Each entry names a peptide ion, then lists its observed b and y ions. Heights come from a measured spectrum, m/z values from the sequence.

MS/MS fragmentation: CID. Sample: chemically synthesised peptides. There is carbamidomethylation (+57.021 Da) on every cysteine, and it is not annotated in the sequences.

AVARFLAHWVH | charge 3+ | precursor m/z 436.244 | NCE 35
#1 156.077, 250 = y1
#2 171.113, 40 = b2
#3 242.150, 10 = b3
#4 255.145, 40 = y2
#5 273.163, 20 = b5^2
#6 289.645, 280 = y4^2
#7 325.164, 80 = y5^2
#8 329.705, 20 = b6^2
#9 365.224, 60 = b7^2
#10 381.706, 30 = y6^2
#11 398.251, 90 = b4
#12 441.224, 50 = y3
#13 455.240, 30 = y7^2
#14 526.793, 310 = b9^2
#15 533.291, 30 = y8^2
#16 545.319, 60 = b5
#17 568.809, 999 = y9^2
#18 576.327, 270 = b10^2
#19 578.283, 150 = y4
#20 618.343, 160 = y10^2
#21 649.320, 80 = y5
#22 658.404, 180 = b6
#23 729.441, 260 = b7
#24 866.500, 30 = b8

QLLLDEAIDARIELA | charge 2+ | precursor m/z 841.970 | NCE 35
#1 242.150, 20 = b2
#2 332.182, 10 = y3
#3 355.234, 60 = b3
#4 445.266, 50 = y4
#5 450.761, 30 = y8^2
#6 468.318, 30 = b4
#7 486.280, 10 = y9^2
#8 583.345, 100 = b5
#9 601.367, 200 = y5
#10 608.314, 10 = y11^2
#11 619.841, 60 = b11^2
#12 664.856, 30 = y12^2
#13 672.404, 180 = y6
#14 676.383, 130 = b12^2
#15 712.388, 70 = b6
#16 721.398, 50 = y13^2
#17 740.904, 999 = b13^2
#18 777.940, 50 = y14^2
#19 783.425, 200 = b7
#20 787.431, 410 = y7
#21 797.446, 939 = b14^2
#22 896.509, 120 = b8
#23 900.515, 170 = y8
#24 971.552, 110 = y9
#25 1011.536, 110 = b9
#26 1082.573, 100 = b10
#27 1100.595, 100 = y10
#28 1215.622, 130 = y11
#29 1238.674, 130 = b11
#30 1328.706, 80 = y12
#31 1351.758, 80 = b12
#32 1441.790, 50 = y13
#33 1480.801, 40 = b13

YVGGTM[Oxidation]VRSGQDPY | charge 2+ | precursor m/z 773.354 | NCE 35
#1 263.139, 40 = b2
#2 279.134, 509 = y2
#3 320.160, 10 = b3
#4 377.182, 10 = b4
#5 394.161, 150 = y3
#6 478.230, 20 = b5
#7 522.219, 30 = y4
#8 534.743, 30 = y9^2
#9 579.241, 60 = y5
#10 613.777, 50 = y11^2
#11 625.265, 240 = b6
#12 634.290, 230 = b12^2
#13 642.288, 470 = y12^2
#14 666.273, 160 = y6
#15 682.817, 759 = b13^2
#16 691.822, 100 = y13^2
#17 724.333, 110 = b7
#18 822.374, 380 = y7
#19 880.435, 180 = b8
#20 921.442, 170 = y8
#21 967.467, 80 = b9
#22 1024.488, 60 = b10
#23 1068.478, 110 = y9
#24 1152.547, 300 = b11
#25 1169.526, 50 = y10
#26 1226.547, 50 = y11
#27 1267.574, 999 = b12
#28 1283.568, 310 = y12

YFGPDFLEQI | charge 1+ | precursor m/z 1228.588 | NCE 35
#1 389.203, 30 = y3
#2 465.213, 10 = b4
#3 502.287, 70 = y4
#4 580.240, 90 = b5
#5 649.356, 110 = y5
#6 727.309, 170 = b6
#7 840.393, 500 = b7
#8 861.435, 230 = y7
#9 918.457, 999 = y8
#10 969.435, 609 = b8
#11 1065.525, 50 = y9
#12 1097.494, 949 = b9

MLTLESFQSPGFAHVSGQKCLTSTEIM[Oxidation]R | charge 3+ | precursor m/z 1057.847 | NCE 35
#1 346.180, 40 = b3
#2 435.238, 20 = y3
#3 459.264, 30 = b4
#4 483.750, 20 = y8^2
#5 564.281, 20 = y4
#6 588.306, 40 = b5
#7 627.813, 20 = y10^2
#8 665.329, 20 = y5
#9 675.338, 50 = b6
#10 691.842, 30 = y11^2
#11 720.353, 40 = y12^2
#12 752.361, 40 = y6
#13 763.869, 150 = y13^2
#14 773.872, 30 = b14^2
#15 813.403, 100 = y14^2
#16 822.407, 70 = b7
#17 823.406, 50 = b15^2
#18 853.408, 90 = y7
#19 866.922, 40 = b16^2
#20 881.932, 170 = y15^2
#21 895.433, 30 = b17^2
#22 917.451, 110 = y16^2
#23 950.465, 80 = b8
#24 959.462, 50 = b18^2
#25 966.492, 80 = y8
#26 990.985, 120 = y17^2
#27 1019.496, 290 = y18^2
#28 1023.509, 90 = b19^2
#29 1037.497, 180 = b9
#30 1068.022, 310 = y19^2
#31 1103.525, 70 = b20^2
#32 1111.538, 979 = y20^2
#33 1126.523, 120 = y9
#34 1134.550, 90 = b10
#35 1160.067, 20 = b21^2
#36 1175.568, 380 = y21^2
#37 1191.571, 50 = b11
#38 1210.590, 20 = b22^2
#39 1249.102, 460 = y22^2
#40 1254.618, 40 = y10
#41 1292.618, 999 = y23^2
#42 1304.630, 50 = b24^2
#43 1338.640, 50 = b12
#44 1357.139, 529 = y24^2
#45 1369.152, 50 = b25^2
#46 1382.677, 20 = y11
#47 1409.677, 10 = b13
#48 1413.681, 180 = y25^2
#49 1425.694, 20 = b26^2
#50 1439.698, 20 = y12
#51 1464.205, 240 = y26^2
#52 1499.211, 20 = b27^2
#53 1526.730, 40 = y13
#54 1546.736, 30 = b14
#55 1625.799, 30 = y14
#56 1645.804, 60 = b15
#57 1732.836, 20 = b16
#58 1917.916, 10 = b18

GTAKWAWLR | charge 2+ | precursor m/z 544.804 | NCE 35
#1 175.119, 70 = y1
#2 230.114, 20 = b3
#3 288.203, 60 = y2
#4 358.208, 50 = b4
#5 430.250, 230 = y6^2
#6 465.769, 190 = y7^2
#7 474.282, 170 = y3
#8 516.293, 80 = y8^2
#9 615.325, 70 = b6
#10 731.399, 999 = y5
#11 801.404, 70 = b7
#12 859.494, 80 = y6
#13 914.488, 90 = b8
#14 930.531, 30 = y7

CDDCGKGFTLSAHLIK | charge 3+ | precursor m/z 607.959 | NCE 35
#1 187.144, 55 = y3^2
#2 260.197, 166 = y2
#3 276.065, 111 = b2
#4 334.708, 83 = y6^2
#5 368.623, 55 = b6^2
#6 373.281, 139 = y3
#7 391.092, 250 = b3
#8 397.134, 55 = b7^2
#9 441.774, 250 = y8^2
#10 470.668, 83 = b8^2
#11 510.340, 278 = y4
#12 515.308, 250 = y9^2
#13 521.192, 305 = b9^2
#14 543.819, 250 = y10^2
#15 551.122, 389 = b4
#16 577.734, 55 = b10^2
#17 581.377, 500 = y5
#18 621.250, 83 = b11^2
#19 636.377, 166 = y12^2
#20 656.768, 55 = b12^2
#21 668.409, 888 = y6
#22 716.392, 416 = y13^2
#23 725.298, 222 = b13^2
#24 736.239, 222 = b6
#25 773.906, 999 = y14^2
#26 781.493, 777 = y7
#27 793.260, 361 = b7
#28 831.419, 194 = y15^2
#29 838.382, 888 = b15^2
#30 882.541, 250 = y8
#31 940.329, 111 = b8
#32 1041.376, 111 = b9
#33 1086.631, 83 = y10
#34 1154.460, 55 = b10

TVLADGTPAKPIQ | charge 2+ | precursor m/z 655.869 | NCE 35
#1 201.123, 70 = b2
#2 260.160, 40 = y2
#3 314.207, 110 = b3
#4 327.203, 30 = y6^2
#5 357.213, 999 = y3
#6 377.727, 10 = y7^2
#7 385.245, 110 = b4
#8 485.308, 300 = y4
#9 499.269, 40 = y10^2
#10 500.271, 260 = b5
#11 526.293, 90 = b11^2
#12 556.345, 639 = y5
#13 557.293, 110 = b6
#14 582.835, 260 = b12^2
#15 605.346, 80 = y12^2
#16 658.341, 20 = b7
#17 754.446, 190 = y7
#18 755.393, 60 = b8
#19 811.467, 470 = y8
#20 826.430, 160 = b9
#21 926.494, 360 = y9
#22 954.525, 869 = b10
#23 997.531, 270 = y10
#24 1051.578, 20 = b11
#25 1110.615, 190 = y11
#26 1164.662, 500 = b12

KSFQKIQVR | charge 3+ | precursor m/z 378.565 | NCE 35
#1 175.119, 36 = y1
#2 258.169, 89 = y4^2
#3 274.187, 54 = y2
#4 322.216, 18 = y5^2
#5 366.724, 196 = b6^2
#6 386.245, 18 = y6^2
#7 402.246, 196 = y3
#8 459.780, 232 = y7^2
#9 503.296, 999 = y8^2
#10 515.330, 125 = y4
#11 619.356, 36 = b5
#12 643.425, 36 = y5

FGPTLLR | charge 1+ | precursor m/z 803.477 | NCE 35
#1 288.203, 405 = y2
#2 302.150, 54 = b3
#3 401.287, 513 = y3
#4 403.198, 297 = b4
#5 502.335, 108 = y4
#6 516.282, 891 = b5
#7 599.388, 648 = y5
#8 629.366, 999 = b6
#9 656.409, 567 = y6

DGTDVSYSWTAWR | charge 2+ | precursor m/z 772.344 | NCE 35
#1 274.103, 20 = b3
#2 361.198, 120 = y2
#3 389.130, 70 = b4
#4 432.235, 130 = y3
#5 488.199, 250 = b5
#6 533.283, 250 = y4
#7 575.231, 110 = b6
#8 635.796, 10 = y10^2
#9 686.320, 40 = y11^2
#10 714.831, 30 = y12^2
#11 719.362, 230 = y5
#12 738.294, 120 = b7
#13 806.394, 450 = y6
#14 825.326, 80 = b8
#15 969.458, 340 = y7
#16 1011.405, 80 = b9
#17 1056.490, 999 = y8
#18 1112.453, 90 = b10
#19 1155.558, 120 = y9
#20 1183.490, 80 = b11
#21 1270.585, 60 = y10
#22 1369.570, 70 = b12

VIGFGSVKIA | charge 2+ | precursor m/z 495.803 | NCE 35
#1 203.139, 220 = y2
#2 213.160, 280 = b2
#3 270.181, 90 = b3
#4 331.234, 110 = y3
#5 361.216, 20 = y7^2
#6 389.727, 170 = y8^2
#7 394.737, 180 = b8^2
#8 417.250, 180 = b4
#9 430.302, 110 = y4
#10 446.269, 50 = y9^2
#11 451.279, 799 = b9^2
#12 474.271, 40 = b5
#13 517.334, 60 = y5
#14 561.303, 20 = b6
#15 574.356, 380 = y6
#16 660.372, 120 = b7
#17 721.424, 140 = y7
#18 778.446, 999 = y8
#19 788.466, 480 = b8
#20 891.530, 10 = y9
#21 901.551, 150 = b9

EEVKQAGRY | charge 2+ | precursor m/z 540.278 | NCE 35
#1 259.092, 140 = b2
#2 307.661, 10 = b5^2
#3 338.182, 30 = y2
#4 358.161, 60 = b3
#5 361.701, 240 = y6^2
#6 395.204, 240 = y3
#7 411.235, 909 = y7^2
#8 449.741, 490 = b8^2
#9 466.241, 869 = y4
#10 475.756, 170 = y8^2
#11 486.256, 70 = b4
#12 594.299, 999 = y5
#13 614.314, 110 = b5
#14 685.352, 40 = b6
#15 722.394, 330 = y6
#16 821.463, 150 = y7

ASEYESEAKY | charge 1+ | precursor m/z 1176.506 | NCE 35
#1 381.213, 269 = y3
#2 451.182, 141 = b4
#3 510.256, 128 = y4
#4 580.225, 397 = b5
#5 597.288, 615 = y5
#6 667.257, 115 = b6
#7 726.330, 166 = y6
#8 796.300, 487 = b7
#9 867.337, 999 = b8
#10 889.394, 640 = y7
#11 995.432, 243 = b9
#12 1018.436, 154 = y8
#13 1105.468, 51 = y9